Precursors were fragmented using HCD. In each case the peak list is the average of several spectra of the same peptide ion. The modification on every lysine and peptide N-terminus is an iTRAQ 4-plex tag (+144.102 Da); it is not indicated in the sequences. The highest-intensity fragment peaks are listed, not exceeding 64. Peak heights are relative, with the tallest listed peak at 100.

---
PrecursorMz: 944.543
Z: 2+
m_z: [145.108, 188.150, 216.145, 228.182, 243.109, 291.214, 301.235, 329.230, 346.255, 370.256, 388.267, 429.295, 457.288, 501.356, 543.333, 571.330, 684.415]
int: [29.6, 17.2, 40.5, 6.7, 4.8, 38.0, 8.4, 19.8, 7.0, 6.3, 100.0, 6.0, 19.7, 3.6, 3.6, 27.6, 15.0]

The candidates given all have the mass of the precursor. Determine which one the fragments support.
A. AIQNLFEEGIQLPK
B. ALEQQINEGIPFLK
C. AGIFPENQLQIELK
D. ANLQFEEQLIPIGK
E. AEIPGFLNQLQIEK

Chosen: A (AIQNLFEEGIQLPK).

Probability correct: 99%
Fragment matches: y1 at 291.214, y2 at 388.267, y3 at 501.356, b1 at 216.145, b2 at 329.230, b3 at 457.288, b4 at 571.330, b5 at 684.415, y2-H2O at 370.256, a1 at 188.150, a2 at 301.235, a3 at 429.295, a4 at 543.333, internal QN at 243.109, whole tag at 145.108